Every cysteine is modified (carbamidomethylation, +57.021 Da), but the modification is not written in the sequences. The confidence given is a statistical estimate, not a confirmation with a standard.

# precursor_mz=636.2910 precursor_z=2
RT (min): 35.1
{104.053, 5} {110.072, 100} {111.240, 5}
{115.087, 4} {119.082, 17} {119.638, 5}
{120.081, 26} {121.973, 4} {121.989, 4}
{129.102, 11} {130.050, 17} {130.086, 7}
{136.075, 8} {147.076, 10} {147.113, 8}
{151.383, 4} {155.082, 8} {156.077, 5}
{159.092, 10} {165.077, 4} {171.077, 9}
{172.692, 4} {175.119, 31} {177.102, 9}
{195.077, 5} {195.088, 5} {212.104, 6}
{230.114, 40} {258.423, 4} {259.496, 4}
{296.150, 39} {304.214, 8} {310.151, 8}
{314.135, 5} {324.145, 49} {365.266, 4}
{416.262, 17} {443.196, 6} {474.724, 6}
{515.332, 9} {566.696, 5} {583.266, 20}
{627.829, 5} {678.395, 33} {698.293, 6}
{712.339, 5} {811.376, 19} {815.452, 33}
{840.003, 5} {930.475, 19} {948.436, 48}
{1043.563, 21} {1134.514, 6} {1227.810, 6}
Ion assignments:
175.119: y1
583.266: y4
698.293: y5
811.376: y6
948.436: y7
474.724: y7²⁺
1134.514: y8
324.145: b2
443.196: b3-H2O
296.150: a2
104.053: imm. M
110.072: imm. H
136.075: imm. Y
159.092: imm. W
Best match: HWHLDMYNR
Posterior probability: 0.99
PTMs: none; Backbone bonds with an ion: 6 of 8; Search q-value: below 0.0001; Measured neutral mass: 1270.567 Da; Residues whose order the peaks leave open: M6-N8

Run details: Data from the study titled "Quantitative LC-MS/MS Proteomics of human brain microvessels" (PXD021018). The sample was obtained from Homo sapiens. Sample details: material: brain microvessels; extract: tryptic peptides (FASP). Cleavage enzyme: trypsin. Peptides were fragmented with HCD and the spectra were recorded on Q Exactive HF.